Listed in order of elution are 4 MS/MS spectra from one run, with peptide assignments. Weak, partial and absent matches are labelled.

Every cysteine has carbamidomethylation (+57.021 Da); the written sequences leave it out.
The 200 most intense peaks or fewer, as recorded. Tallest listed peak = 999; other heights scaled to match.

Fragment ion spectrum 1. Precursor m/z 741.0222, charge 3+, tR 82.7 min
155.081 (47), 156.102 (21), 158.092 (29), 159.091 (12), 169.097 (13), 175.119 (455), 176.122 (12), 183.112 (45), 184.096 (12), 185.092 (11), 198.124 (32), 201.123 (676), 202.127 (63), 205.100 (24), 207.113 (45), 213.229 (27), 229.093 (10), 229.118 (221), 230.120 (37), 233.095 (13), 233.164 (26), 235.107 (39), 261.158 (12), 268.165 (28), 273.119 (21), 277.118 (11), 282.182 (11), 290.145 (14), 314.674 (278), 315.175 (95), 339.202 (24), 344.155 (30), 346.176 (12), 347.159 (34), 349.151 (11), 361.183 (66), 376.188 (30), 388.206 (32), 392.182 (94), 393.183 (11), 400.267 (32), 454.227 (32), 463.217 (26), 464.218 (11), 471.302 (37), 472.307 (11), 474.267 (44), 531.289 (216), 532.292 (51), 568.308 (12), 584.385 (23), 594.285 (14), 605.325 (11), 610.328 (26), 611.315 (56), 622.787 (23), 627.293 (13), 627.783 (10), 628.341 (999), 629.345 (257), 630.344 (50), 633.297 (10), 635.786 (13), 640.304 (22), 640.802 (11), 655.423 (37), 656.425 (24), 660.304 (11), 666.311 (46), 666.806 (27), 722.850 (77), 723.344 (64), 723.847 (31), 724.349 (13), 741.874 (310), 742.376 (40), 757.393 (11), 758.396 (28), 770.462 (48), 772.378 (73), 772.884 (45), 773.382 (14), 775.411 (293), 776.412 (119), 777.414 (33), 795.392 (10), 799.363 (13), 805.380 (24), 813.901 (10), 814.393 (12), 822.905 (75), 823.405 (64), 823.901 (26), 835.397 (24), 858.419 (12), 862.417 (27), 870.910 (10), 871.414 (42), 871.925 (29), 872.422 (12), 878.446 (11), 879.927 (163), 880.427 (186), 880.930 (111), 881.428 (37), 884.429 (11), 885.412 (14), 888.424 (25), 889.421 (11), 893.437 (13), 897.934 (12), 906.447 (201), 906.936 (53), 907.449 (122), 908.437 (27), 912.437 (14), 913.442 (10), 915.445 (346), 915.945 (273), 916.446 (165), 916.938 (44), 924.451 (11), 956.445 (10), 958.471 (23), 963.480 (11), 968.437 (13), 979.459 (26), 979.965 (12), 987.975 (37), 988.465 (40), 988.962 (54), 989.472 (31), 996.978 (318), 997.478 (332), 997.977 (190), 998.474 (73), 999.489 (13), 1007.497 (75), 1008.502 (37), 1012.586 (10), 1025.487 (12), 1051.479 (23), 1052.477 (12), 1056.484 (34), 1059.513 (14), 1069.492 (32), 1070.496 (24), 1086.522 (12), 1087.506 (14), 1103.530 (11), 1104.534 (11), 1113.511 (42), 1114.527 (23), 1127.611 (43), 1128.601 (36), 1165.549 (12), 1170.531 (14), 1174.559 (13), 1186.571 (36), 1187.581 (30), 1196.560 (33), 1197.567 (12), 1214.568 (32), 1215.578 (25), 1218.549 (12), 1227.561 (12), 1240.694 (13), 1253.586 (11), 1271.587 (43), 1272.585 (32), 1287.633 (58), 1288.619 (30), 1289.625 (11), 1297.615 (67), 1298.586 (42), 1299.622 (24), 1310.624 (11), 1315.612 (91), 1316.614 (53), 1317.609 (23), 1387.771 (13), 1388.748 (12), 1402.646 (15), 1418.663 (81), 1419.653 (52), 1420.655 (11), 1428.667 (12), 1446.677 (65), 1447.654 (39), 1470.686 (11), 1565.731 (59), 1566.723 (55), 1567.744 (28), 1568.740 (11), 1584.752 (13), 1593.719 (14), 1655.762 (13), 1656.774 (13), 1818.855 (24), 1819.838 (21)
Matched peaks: no ion series assigned
Proposed peptides: no reliable match

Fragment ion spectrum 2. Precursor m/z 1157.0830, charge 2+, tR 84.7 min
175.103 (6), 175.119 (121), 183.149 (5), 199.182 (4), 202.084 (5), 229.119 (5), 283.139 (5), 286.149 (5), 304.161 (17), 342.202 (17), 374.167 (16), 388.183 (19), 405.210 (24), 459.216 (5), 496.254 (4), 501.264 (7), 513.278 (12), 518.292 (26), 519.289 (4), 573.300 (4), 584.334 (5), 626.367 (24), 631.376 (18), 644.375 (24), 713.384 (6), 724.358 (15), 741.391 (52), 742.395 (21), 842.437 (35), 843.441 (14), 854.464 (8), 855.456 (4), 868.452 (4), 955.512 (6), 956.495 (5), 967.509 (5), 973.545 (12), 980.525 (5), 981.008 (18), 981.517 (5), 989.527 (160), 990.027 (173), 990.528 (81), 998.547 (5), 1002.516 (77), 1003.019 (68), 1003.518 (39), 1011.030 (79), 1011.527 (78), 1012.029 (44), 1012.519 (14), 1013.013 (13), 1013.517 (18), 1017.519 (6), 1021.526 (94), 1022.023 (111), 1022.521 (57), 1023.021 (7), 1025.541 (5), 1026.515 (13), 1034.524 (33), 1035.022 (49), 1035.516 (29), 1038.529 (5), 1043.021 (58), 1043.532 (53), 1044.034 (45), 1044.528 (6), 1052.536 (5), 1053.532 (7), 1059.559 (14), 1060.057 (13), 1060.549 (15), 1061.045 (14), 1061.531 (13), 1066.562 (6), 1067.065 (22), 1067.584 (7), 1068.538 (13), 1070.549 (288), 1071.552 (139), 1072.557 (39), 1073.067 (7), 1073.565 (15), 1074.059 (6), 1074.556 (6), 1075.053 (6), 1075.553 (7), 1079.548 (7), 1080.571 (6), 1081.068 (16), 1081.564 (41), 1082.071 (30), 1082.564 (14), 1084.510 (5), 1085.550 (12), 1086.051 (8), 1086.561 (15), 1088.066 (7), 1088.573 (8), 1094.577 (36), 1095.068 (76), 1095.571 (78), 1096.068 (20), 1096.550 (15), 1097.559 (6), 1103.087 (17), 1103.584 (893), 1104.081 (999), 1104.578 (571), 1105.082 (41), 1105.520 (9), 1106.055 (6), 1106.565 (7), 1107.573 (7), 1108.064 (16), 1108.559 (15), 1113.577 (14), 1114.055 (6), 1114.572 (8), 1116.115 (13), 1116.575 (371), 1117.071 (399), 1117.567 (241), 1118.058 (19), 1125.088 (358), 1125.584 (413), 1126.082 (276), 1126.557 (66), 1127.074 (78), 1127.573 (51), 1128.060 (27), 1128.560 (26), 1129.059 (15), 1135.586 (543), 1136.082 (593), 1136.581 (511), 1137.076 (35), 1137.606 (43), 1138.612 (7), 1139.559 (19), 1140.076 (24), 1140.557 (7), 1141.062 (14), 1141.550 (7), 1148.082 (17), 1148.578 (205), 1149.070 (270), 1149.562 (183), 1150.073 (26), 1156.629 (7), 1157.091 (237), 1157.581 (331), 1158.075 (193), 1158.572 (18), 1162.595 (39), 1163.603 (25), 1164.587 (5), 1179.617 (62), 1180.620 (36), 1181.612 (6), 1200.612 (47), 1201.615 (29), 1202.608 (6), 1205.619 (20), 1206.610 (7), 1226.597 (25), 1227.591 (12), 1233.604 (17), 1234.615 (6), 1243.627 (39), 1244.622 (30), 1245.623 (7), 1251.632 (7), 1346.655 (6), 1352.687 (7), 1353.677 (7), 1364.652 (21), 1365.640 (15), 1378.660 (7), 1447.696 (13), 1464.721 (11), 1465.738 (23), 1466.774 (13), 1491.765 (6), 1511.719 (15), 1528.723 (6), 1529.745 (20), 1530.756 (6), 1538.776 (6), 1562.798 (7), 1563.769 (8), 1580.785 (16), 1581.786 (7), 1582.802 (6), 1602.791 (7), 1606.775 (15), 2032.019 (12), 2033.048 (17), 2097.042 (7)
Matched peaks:
y1 +R: 175.119
y2 +E: 304.161
y3 +T: 405.210
y4 +L: 518.292
y5 +I: 631.376
y9: 1243.627
y17++: 1043.021
b2 +LD: 229.119
b3 +L: 342.202
b6 +AGR: 626.367
b7 +D: 741.391
b8 +L: 854.464
b9 +T: 955.512
b10 +D: 1070.549
b11 +Y: 1233.604
b12 +M: 1364.652
y2-H2O: 286.149
y3-NH3: 388.183
y4-NH3: 501.264
y9-CH4SO: 1179.617
y9-NH3: 1226.597
y17-CH4SO++: 1011.030
y17-NH3++: 1034.524
b7-NH3: 724.358
b10-H2O: 1052.536
b10-NH3: 1053.532
b12-H2O: 1346.655
b13-CH4SO: 1447.696
a11: 1205.619
prec-CH4SO++: 1125.088
prec-H2O++: 1148.082
prec-NH3++: 1148.578
prec++: 1157.091
b7 M+1: 742.395
y17-CH4SO++ M+1: 1011.527
y17-CH4SO++ M+2: 1012.029
y17-NH3++ M+1: 1035.022
y17-NH3++ M+2: 1035.516
y17++ M+1: 1043.532
y17++ M+2: 1044.034
y17++ M+3: 1044.528
b10 M+1: 1071.552
b10 M+2: 1072.557
b10 M+3: 1073.565
prec-CH4SO++ M+1: 1125.584
prec-CH4SO++ M+2: 1126.082
prec-NH3++ M+1: 1149.070
prec-NH3++ M+2: 1149.562
prec-NH3++ M+3: 1150.073
y9-CH4SO M+1: 1180.620
y9-NH3 M+1: 1227.591
b11 M+1: 1234.615
y9 M+1: 1244.622
y9 M+2: 1245.623
Proposed peptides:
1) LDLAGRDLTDYMM(+15.99)K(+43.01)ILTER, fairly confident, 85%
Mass error: +0.4 ppm
Bond coverage: 14 of 18
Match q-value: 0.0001

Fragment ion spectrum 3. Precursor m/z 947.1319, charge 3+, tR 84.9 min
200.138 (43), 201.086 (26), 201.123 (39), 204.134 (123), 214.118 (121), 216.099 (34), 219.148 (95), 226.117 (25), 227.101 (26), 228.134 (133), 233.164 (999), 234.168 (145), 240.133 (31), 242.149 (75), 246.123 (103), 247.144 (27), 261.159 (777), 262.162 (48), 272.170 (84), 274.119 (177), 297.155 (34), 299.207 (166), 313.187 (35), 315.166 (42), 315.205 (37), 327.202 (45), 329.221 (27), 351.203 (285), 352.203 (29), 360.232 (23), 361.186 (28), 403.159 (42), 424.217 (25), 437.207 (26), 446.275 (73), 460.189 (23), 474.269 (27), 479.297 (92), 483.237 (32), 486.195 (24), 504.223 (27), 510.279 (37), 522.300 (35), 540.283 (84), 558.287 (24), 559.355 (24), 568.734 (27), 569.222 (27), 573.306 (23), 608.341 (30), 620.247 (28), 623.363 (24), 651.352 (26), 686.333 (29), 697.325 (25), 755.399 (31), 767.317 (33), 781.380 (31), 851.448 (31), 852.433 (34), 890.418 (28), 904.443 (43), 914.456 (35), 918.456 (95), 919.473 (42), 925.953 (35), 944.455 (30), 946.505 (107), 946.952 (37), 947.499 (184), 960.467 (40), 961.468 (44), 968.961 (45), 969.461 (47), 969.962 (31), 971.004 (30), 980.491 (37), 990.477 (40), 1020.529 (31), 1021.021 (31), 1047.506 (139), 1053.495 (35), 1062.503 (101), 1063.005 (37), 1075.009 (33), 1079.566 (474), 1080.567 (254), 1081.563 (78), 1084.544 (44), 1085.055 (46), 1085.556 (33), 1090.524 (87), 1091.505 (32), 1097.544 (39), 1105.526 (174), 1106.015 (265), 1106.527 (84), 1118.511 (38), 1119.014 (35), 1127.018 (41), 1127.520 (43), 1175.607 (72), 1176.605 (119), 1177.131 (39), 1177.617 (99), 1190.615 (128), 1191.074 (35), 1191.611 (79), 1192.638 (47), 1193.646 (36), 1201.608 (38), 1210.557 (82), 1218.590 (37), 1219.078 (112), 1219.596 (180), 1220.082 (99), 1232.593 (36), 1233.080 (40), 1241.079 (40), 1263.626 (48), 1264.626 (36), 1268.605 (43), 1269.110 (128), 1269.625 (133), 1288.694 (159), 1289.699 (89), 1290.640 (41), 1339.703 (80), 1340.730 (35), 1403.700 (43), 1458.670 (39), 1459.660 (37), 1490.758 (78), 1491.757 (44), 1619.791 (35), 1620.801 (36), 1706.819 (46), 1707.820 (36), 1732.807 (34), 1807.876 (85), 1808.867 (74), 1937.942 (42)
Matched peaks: no ion series assigned
Proposed peptides: none found

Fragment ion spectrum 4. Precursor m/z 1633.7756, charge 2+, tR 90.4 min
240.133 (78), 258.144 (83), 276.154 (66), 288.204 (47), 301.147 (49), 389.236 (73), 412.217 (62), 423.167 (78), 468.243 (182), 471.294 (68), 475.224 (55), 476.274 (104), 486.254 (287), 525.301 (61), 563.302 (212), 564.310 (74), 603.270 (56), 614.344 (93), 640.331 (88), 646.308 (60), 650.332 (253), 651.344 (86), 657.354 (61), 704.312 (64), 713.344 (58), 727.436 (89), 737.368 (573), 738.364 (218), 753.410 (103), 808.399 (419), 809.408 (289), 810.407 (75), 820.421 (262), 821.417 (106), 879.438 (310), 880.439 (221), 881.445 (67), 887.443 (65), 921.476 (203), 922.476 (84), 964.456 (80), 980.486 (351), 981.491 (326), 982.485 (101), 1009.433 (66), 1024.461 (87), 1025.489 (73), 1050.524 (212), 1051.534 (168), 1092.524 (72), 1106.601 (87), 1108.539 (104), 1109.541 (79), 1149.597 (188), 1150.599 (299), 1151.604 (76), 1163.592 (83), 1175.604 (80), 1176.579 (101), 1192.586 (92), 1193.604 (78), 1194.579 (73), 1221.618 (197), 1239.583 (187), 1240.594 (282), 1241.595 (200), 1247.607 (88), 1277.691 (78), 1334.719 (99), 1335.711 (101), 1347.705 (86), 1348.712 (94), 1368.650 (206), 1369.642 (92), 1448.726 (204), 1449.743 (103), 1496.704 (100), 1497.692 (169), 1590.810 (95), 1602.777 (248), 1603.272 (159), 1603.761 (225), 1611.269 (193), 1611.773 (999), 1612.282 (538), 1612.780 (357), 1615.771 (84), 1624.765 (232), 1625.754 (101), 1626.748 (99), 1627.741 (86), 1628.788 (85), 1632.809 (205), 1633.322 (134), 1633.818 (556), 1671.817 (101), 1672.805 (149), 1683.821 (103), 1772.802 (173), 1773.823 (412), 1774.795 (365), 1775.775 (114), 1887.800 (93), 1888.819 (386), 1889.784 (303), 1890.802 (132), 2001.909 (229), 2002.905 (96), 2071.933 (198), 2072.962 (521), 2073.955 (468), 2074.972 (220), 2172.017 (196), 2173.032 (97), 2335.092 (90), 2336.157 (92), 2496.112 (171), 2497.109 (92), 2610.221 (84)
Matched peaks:
y2 +EK: 276.154
y3 +L: 389.236
y4 +S: 476.274
y5 +S: 563.302
y6 +S: 650.332
y11: 1150.599
y20++: 1108.539
b4: 486.254
b5 +K: 614.344
b6 +L: 727.436
b8 +CY: 1050.524
b9 +V: 1149.597
b12 +ALD: 1448.726
y2-H2O: 258.144
b4-H2O: 468.243
prec-NH3++: 1624.765
y5 M+1: 564.310
b8 M+1: 1051.534
y11 M+1: 1151.604
Proposed peptides:
1) DIKEKLCYVALDFDQ(+0.98)EM(+15.99)QIASTSSSLEK at M+1, leaning, 70%
2) DIKEKLCYVALDFDQEM(+15.99)QIASTSSSLEK at M+2, doubtful, 15%
Deamidation and a 13C precursor both add about 1 Da.
Source protein: Actin (DPMN_090930, A0A9D4KZI6)
Species: Dreissena polymorpha

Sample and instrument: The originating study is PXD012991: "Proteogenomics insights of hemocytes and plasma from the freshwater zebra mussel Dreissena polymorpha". In terms of species, the sample is from Dreissena polymorpha. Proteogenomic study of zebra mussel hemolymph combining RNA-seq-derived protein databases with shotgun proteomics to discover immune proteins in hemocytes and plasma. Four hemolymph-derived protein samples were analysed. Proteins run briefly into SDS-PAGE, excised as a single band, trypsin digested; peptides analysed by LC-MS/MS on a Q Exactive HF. Peptides were generated by digestion with trypsin.